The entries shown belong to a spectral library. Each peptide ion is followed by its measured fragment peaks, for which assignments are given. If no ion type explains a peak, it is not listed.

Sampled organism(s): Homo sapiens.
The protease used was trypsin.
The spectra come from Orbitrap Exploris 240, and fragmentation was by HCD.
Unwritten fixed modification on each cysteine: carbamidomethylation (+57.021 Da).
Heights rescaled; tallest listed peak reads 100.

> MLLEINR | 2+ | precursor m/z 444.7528
102.055 8 imm(E)
104.053 59 imm(M)
175.119 28 y(1)
215.139 16 internal LE-CO
217.137 100 a(2)
243.134 8 internal LE
245.132 22 b(2)
272.135 8 y(2)-NH3
402.246 22 y(3)
531.287 32 y(4)
644.373 87 y(5)
757.459 25 y(6)
Estimated confidence: 99%